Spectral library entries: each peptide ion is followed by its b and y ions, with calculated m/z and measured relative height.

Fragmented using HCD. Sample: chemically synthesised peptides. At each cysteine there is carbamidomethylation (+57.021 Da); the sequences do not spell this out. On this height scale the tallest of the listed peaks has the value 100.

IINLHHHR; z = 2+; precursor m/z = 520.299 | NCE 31
175.119, 58 = y1+; 227.175, 12 = b2+; 293.651, 9 = y4++; 312.178, 45 = y2+
341.218, 49 = b3+; 350.194, 7 = y5++; 407.215, 50 = y6++; 449.237, 48 = y3+
463.757, 62 = y7++; 586.296, 69 = y4+; 699.380, 34 = y5+; 813.423, 100 = y6+

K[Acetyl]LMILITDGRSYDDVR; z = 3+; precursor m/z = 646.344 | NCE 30
175.119, 4 = y1+; 274.187, 72 = y2+; 284.197, 35 = b2+; 389.214, 7 = y3+
415.237, 25 = b3+; 484.233, 15 = y8++; 528.321, 5 = b4+; 541.747, 1 = y9++
592.271, 7 = y10++; 641.405, 2 = b5+; 648.813, 16 = y11++; 705.355, 34 = y12++
754.337, 1 = y6+; 761.897, 34 = y13++; 827.417, 100 = y14++; 832.422, 1 = b14++
883.959, 21 = y15++

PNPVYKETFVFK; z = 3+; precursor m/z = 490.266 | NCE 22
147.113, 4 = y1+; 197.128, 2 = y3++; 212.103, 33 = b2+; 294.181, 4 = y2+
385.708, 1 = y6++; 393.250, 2 = y3+; 408.224, 3 = b4+; 414.716, 3 = b7++
449.755, 2 = y7++; 531.287, 4 = y8++; 540.318, 3 = y4+; 571.287, 3 = b5+
580.821, 3 = y9++; 588.308, 2 = b10++; 629.348, 100 = y10++; 641.366, 5 = y5+
661.843, 1 = b11++; 686.369, 18 = y11++; 770.408, 7 = y6+; 898.503, 2 = y7+
1061.567, 2 = y8+

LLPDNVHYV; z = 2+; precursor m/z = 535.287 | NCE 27
227.175, 14 = b2+; 281.150, 3 = y2+; 418.208, 5 = y3+; 422.203, 100 = y7++
478.745, 3 = y8++; 631.320, 3 = y5+; 746.347, 5 = y6+; 843.400, 55 = y7+

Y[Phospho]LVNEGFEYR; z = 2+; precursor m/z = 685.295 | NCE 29
175.119, 6 = y1+; 338.182, 13 = y2+; 357.121, 55 = b2+; 456.189, 9 = b3+
457.704, 2 = y7++; 467.225, 11 = y3+; 507.238, 2 = y8++; 570.232, 3 = b4+
614.293, 7 = y4+; 671.315, 45 = y5+; 699.275, 7 = b5+; 800.357, 31 = y6+
914.400, 100 = y7+; 1013.469, 48 = y8+; 1126.553, 2 = y9+

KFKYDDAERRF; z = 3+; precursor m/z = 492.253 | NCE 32
166.086, 5 = y1+; 239.648, 5 = y3++; 276.171, 5 = b2+; 304.169, 1 = y4++
339.688, 24 = y5++; 397.201, 17 = y6++; 454.715, 2 = y7++; 478.288, 4 = y3+
536.246, 24 = y8++; 600.294, 88 = y9++; 673.828, 100 = y10++; 678.368, 4 = y5+
682.356, 2 = b5+; 793.395, 3 = y6+; 797.383, 3 = b6+; 868.420, 2 = b7+

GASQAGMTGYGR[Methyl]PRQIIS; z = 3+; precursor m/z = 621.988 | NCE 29
129.066, 8 = b2+; 216.098, 15 = b3+; 344.156, 3 = b4+; 415.194, 4 = b5+
580.830, 7 = y10++; 631.354, 14 = y11++; 696.874, 10 = y12++; 713.430, 1 = y6+
725.385, 90 = y13++; 760.904, 100 = y14++; 824.933, 16 = y15++; 868.449, 14 = y16++

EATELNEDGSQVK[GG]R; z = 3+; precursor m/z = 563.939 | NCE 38
175.119, 52 = y1+; 201.087, 20 = b2+; 258.666, 1 = y3++; 302.135, 8 = b3+
322.696, 1 = y4++; 366.212, 3 = y5++; 394.722, 3 = y6++; 417.257, 60 = y2+
431.177, 6 = b4+; 452.236, 2 = y7++; 516.325, 76 = y3+; 516.757, 3 = y8++
544.261, 2 = b5+; 573.779, 5 = y9++; 630.321, 3 = y10++; 644.384, 54 = y4+
731.416, 41 = y5+; 788.437, 100 = y6+; 903.464, 82 = y7+; 1032.507, 36 = y8+
1146.550, 22 = y9+; 1259.634, 6 = y10+

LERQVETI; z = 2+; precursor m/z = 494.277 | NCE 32
132.102, 39 = y1+; 233.150, 49 = y2+; 243.134, 6 = b2+; 264.150, 5 = b4++
313.685, 3 = b5++; 378.206, 5 = b6++; 399.235, 11 = b3+; 428.730, 5 = b7++
527.294, 19 = b4+; 626.362, 43 = b5+; 745.420, 8 = y6+; 755.405, 100 = b6+
856.452, 39 = b7+; 874.463, 9 = y7+

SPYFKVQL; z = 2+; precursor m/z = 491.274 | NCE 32
132.102, 19 = y1+; 185.092, 64 = b2+; 260.160, 18 = y2+; 348.155, 25 = b3+
359.229, 14 = y3+; 399.231, 4 = y6++; 425.727, 3 = b7++; 447.758, 100 = y7++
487.324, 43 = y4+; 495.224, 19 = b4+; 623.319, 6 = b5+; 634.392, 83 = y5+
722.387, 10 = b6+; 797.456, 61 = y6+; 850.446, 5 = b7+; 894.508, 4 = y7+